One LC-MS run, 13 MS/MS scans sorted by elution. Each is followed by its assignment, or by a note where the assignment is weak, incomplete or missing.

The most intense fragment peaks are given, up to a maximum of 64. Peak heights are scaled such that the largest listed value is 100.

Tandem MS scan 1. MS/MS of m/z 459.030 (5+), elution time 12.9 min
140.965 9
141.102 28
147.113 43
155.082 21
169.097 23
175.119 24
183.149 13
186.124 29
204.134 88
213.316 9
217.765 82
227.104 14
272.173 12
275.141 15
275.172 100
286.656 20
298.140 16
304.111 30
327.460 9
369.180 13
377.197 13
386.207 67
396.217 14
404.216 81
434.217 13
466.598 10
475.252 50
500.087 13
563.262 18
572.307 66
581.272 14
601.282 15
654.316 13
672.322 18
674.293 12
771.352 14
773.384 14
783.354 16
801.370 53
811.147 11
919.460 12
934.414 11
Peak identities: 147.11 (y1 +K) | 204.13 (y2 +G) | 275.17 (y3 +A) | 404.22 (y4 +E) | 475.25 (y5 +A) | 572.31 (y6 +P) | 286.66 (y6^2) | 581.27 (b5) | 919.46 (b8 +PLQ) | 186.12 (y2-H2O) | 386.21 (y4-H2O) | 298.14 (b3-NH3) | 434.22 (b4-H2O) | 563.26 (b5-H2O) | 141.10 (int(PA-CO)) | 169.10 (int(PA)) | 227.10 (int(EP)) | 369.18 (int(AEPA)) | 377.20 (int(PAAH)) | 601.28 (int(PAAHHS))
Assignment: EGKHEPLQPAAHHSAEPAEAGK
P(correct): 90%
Share of listed intensity explained: 63%

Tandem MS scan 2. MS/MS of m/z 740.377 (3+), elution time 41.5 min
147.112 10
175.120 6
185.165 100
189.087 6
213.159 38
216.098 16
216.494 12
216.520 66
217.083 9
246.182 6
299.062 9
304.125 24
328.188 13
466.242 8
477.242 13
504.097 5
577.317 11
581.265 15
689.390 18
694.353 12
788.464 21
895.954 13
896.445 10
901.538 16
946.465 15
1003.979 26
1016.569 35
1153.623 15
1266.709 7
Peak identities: 147.11 (y1 +K) | 246.18 (y2 +V) | 895.95 (y18^2) | 946.47 (y19^2 +T) | 1003.98 (y20^2 +D) | 213.16 (b2 +VL) | 328.19 (b3 +D) | 185.17 (a2)
Assignment: VLDTGNSLDDGREASATGTLVK
P(correct): 60%

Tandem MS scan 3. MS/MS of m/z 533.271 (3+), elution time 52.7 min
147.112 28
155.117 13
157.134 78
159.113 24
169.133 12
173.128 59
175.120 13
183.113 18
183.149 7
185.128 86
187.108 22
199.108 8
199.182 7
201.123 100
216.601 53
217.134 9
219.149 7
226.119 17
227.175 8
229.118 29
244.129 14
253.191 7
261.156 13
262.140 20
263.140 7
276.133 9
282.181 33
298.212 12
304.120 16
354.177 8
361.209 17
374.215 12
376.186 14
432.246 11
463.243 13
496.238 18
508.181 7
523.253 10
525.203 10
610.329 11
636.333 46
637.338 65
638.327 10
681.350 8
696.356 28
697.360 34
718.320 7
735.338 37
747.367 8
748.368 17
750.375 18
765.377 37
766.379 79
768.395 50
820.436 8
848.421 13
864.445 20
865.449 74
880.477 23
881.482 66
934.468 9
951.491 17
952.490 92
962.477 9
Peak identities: 261.16 (y2 +KN) | 376.19 (y3 +D) | 523.25 (y4 +F) | 750.38 (y6 +LN) | 525.20 (b5) | 735.34 (b7 +PI) | 848.42 (b8 +I) | 244.13 (y2-NH3) | 508.18 (b5-NH3) | 718.32 (b7-NH3)
Assignment: NTGHDPIILNFDKN
P(correct): 85%
Share of listed intensity explained: 9%

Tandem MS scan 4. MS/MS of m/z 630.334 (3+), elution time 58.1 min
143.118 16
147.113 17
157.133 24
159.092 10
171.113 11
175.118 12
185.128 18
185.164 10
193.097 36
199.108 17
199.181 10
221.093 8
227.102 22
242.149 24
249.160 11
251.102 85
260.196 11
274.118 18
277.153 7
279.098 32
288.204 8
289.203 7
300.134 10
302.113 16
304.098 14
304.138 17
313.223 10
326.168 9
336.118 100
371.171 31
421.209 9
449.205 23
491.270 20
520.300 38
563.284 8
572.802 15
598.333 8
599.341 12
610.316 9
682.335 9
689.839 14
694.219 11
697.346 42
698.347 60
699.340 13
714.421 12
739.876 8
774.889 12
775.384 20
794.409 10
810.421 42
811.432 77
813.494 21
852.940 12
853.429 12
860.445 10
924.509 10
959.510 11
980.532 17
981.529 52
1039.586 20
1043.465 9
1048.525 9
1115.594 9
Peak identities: 175.12 (y1 +R) | 689.84 (y13^2) | 774.89 (y15^2 +AV) | 852.94 (y17^2 +GV) | 185.13 (b2 +AL) | 242.15 (b3 +G) | 157.13 (a2) | 775.38 (y15^2+i)
Assignment: ALGVAVGGGVEGSRDELFR
P(correct): 90%
Share of listed intensity explained: 10%

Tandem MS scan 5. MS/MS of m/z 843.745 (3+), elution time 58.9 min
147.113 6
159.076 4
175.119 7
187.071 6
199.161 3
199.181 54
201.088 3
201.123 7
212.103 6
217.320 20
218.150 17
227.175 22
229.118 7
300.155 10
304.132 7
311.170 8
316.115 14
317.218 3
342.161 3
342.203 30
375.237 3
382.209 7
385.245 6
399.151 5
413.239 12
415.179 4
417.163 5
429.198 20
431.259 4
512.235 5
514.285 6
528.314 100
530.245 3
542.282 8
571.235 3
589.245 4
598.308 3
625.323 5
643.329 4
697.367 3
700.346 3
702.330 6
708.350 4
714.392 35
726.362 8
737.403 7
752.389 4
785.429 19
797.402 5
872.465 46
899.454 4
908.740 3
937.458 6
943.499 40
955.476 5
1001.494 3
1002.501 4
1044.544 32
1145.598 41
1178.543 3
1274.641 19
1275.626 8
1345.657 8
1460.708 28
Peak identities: 175.12 (y1 +R) | 229.12 (b2 +DL) | 300.16 (b3 +A) | 415.18 (b4 +D) | 201.12 (a2)
Assignment: DLADLAAQEAEREGATEEAVRER
P(correct): 60%

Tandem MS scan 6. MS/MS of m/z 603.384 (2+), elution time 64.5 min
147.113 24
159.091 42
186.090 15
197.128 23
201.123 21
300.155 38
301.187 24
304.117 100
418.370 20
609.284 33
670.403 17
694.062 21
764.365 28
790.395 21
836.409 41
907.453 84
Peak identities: 147.11 (y1 +K) | 301.19 (y3 +PG) | 197.13 (b2 +VP)
Assignment: VPILLIQQPGK
P(correct): 90%
Share of listed intensity explained: 13%

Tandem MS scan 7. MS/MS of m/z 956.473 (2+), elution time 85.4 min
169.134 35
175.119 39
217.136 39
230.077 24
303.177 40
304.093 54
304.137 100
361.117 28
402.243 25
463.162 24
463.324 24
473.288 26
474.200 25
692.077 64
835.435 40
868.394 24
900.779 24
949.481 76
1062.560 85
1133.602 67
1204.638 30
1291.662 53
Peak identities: 175.12 (y1 +R) | 303.18 (y2 +Q) | 402.24 (y3 +V) | 473.29 (y4 +A) | 835.44 (y7 +SFQ) | 949.48 (y8 +N) | 1062.56 (y9 +L) | 1133.60 (y10 +A) | 1204.64 (y11 +A) | 1291.66 (y12 +S) | 474.20 (b4) | 217.14 (a2) | 230.08 (int(ND)) | 361.12 (int(MND))
Assignment: LMNDFSAALNSFQAVQR
P(correct): 99%
Share of listed intensity explained: 63%

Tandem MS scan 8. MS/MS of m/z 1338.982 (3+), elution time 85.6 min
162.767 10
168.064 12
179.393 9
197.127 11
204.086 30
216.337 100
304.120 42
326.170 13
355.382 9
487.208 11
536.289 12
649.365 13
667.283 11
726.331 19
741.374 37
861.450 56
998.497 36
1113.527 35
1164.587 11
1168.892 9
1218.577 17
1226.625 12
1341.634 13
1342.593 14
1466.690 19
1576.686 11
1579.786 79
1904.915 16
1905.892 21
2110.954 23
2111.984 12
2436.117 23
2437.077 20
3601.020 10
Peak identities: 536.29 (y4) | 649.37 (y5 +L) | 861.45 (y7 +PD) | 998.50 (y8 +H) | 1113.53 (y9 +D) | 1226.63 (y10 +L) | 1341.63 (y11 +D) | 2110.95 (y18) | 2436.12 (y21 +PVE) | 1218.58 (y21^2) | 741.37 (b7) | 1466.69 (b13) | 1579.79 (b14 +I) | 1904.92 (b17 +PVE) | 197.13 (int(PV)) | 326.17 (int(PVE)) | 726.33 (int(PEQELE))
Assignment: TGEKPVEPEQELEIPVEPEDISEVDLDHPDLFQNK
P(correct): 90%
Share of listed intensity explained: 56%

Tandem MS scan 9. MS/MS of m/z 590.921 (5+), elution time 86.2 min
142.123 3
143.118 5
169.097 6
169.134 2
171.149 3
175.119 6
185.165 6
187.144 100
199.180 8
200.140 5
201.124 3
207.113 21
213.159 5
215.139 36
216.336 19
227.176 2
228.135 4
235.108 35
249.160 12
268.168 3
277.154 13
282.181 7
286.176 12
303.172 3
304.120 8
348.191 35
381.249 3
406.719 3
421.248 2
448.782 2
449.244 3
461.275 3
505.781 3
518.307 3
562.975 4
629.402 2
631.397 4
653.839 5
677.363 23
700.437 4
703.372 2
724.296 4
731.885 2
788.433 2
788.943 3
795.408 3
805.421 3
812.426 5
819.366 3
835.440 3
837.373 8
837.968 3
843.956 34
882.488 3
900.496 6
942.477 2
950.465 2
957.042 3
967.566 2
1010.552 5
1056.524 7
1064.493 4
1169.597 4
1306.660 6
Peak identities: 175.12 (y1 +R) | 812.43 (y7) | 406.72 (y7^2) | 731.89 (y13^2) | 837.97 (y15^2 +VL) | 724.30 (b7) | 837.37 (b8 +L) | 950.47 (b9 +I) | 1064.49 (b10 +N) | 788.43 (b15^2) | 795.41 (y7-NH3) | 819.37 (b8-H2O)
Assignment: DSGHPETLINLVVLSQHLGKPPEVTNR
P(correct): 90%
Share of listed intensity explained: 8%

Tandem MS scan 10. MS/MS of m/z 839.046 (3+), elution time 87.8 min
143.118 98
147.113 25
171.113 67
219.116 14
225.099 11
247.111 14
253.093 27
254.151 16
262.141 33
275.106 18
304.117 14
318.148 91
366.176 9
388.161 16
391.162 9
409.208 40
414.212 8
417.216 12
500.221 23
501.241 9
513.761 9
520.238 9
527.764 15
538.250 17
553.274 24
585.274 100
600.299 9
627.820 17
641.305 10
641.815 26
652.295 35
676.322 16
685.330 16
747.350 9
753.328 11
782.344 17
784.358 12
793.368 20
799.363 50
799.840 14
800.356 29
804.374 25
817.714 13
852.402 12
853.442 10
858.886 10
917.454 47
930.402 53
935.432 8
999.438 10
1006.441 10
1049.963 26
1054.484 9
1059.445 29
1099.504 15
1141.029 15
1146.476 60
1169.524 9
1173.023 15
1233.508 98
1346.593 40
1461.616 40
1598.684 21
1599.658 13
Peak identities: 147.11 (y1 +K) | 262.14 (y2 +D) | 409.21 (y3 +F) | 538.25 (y4 +E) | 652.30 (y5 +N) | 799.36 (y6 +F) | 930.40 (y7 +M) | 1059.45 (y8 +E) | 1146.48 (y9 +S) | 1233.51 (y10 +S) | 1346.59 (y11 +L) | 1461.62 (y12 +D) | 1598.68 (y13 +H) | 799.84 (y13^2) | 1006.44 (y16^2 +HYI) | 1049.96 (y17^2 +S) | 1099.50 (y18^2 +V) | 1173.02 (y19^2 +M(+15.99)) | 171.11 (b2 +AV) | 318.15 (b3 +M(+15.99)) | 417.22 (b4 +V) | 641.31 (b6 +SH) | 804.37 (b7 +Y) | 917.45 (b8 +I) | 527.76 (b9^2 +H) | 585.27 (b10^2 +D) | 641.82 (b11^2 +L) | 685.33 (b12^2 +S) | 793.37 (b14^2 +SE) | 858.89 (b15^2 +M) | 520.24 (y4-H2O) | 782.34 (y6-NH3) | 254.15 (b3-CH4SO) | 676.32 (b12-H2O^2) | 784.36 (b14-H2O^2) | 143.12 (a2) | 817.71 (p-CH4SO^3) | 219.12 (int(VM(+15.99)-CO)) | 225.10 (int(SH)) | 247.11 (int(VM(+15.99))) | 253.09 (int(HD)) | 366.18 (int(IHD)) | 388.16 (int(SHY)) | 391.16 (int(FNE)) | 414.21 (int(HYI))
Assignment: AVM(+15.99)VSHYIHDLSSEMFNEFDK
P(correct): 99%
Share of listed intensity explained: 84%

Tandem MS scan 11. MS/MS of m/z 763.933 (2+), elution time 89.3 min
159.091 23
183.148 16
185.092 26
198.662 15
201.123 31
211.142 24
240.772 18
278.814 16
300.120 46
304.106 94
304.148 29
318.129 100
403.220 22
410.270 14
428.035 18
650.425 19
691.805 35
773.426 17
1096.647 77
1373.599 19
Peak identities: 773.43 (y6) | 1096.65 (y9 +PII) | 318.13 (b3 +TTD) | 185.09 (b2-H2O) | 300.12 (b3-H2O) | 183.15 (int(IP-CO)) | 211.14 (int(IP)) | 650.43 (int(PIIVQV)) | 159.09 (immonium W)
Assignment: TTDIPIIVQVWNK
P(correct): 90%
Share of listed intensity explained: 53%

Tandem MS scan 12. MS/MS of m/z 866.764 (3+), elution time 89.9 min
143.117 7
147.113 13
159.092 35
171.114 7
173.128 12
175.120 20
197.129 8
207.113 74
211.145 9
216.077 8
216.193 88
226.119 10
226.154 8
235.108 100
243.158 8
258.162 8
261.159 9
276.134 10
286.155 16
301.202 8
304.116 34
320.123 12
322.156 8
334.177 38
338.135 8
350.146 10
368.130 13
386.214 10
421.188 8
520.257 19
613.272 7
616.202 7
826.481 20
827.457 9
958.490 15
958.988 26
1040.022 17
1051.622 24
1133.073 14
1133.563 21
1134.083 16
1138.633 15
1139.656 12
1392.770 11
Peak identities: 175.12 (y1 +R) | 826.48 (y7) | 1051.62 (y9 +PK) | 958.49 (y17^2) | 1040.02 (y18^2 +Y) | 1133.07 (y19^2 +W) | 235.11 (b2 +SF) | 334.18 (b3 +V) | 520.26 (b4 +W) | 207.11 (a2) | 226.15 (int(PK)) | 258.16 (int(VW-CO)) | 286.16 (int(VW)) | 421.19 (int(WYA)) | 159.09 (immonium W) | 958.99 (y17^2+i)
Assignment: SFVWYALDYADESPKPEQLAIR
P(correct): 90%
Share of listed intensity explained: 53%

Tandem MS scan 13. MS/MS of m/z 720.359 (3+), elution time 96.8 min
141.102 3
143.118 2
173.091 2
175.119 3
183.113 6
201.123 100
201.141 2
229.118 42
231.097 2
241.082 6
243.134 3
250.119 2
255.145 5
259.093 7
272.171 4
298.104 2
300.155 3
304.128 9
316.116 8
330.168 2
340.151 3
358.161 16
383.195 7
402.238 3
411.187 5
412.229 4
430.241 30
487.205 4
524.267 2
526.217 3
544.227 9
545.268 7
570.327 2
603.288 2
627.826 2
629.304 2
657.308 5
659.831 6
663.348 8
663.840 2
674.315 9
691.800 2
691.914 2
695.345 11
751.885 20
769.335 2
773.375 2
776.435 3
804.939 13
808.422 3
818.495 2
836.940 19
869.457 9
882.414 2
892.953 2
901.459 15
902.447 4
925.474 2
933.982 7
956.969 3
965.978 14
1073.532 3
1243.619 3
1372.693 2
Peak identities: 175.12 (y1 +R) | 272.17 (y2 +P) | 430.24 (y4 +GT) | 545.27 (y5 +D) | 674.32 (y6 +E) | 773.38 (y7 +V) | 603.29 (y10^2 +M(+15.99)RE) | 659.83 (y11^2 +L) | 695.35 (y12^2 +A) | 751.89 (y13^2 +L) | 808.42 (y14^2 +I) | 836.94 (y15^2 +G) | 901.46 (y16^2 +E) | 965.98 (y17^2 +E) | 229.12 (b2 +DL) | 358.16 (b3 +E) | 487.21 (b4 +E) | 544.23 (b5 +G) | 657.31 (b6 +I) | 255.15 (y2-NH3) | 412.23 (y4-H2O) | 627.83 (y11-CH4SO^2) | 663.35 (y12-CH4SO^2) | 804.94 (y15-CH4SO^2) | 869.46 (y16-CH4SO^2) | 892.95 (y16-NH3^2) | 933.98 (y17-CH4SO^2) | 956.97 (y17-H2O^2) | 340.15 (b3-H2O) | 526.22 (b5-H2O) | 201.12 (a2) | 330.17 (a3) | 231.10 (int(EE-CO)) | 241.08 (int(EE-H2O)) | 243.13 (int(LE)) | 259.09 (int(EE)) | 298.10 (int(EEG-H2O)) | 300.16 (int(EGI)) | 316.12 (int(EEG))
Assignment: DLEEGILALM(+15.99)REVEDGTPR
P(correct): 99%
Share of listed intensity explained: 84%

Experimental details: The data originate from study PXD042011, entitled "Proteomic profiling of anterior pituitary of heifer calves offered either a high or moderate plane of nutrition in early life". The sample comes from Bos taurus. Experimental condition: material: anterior pituitary; time: 21 weeks of age. For digestion, trypsin was used. MS2 spectra: HCD, acquired on Q Exactive HF.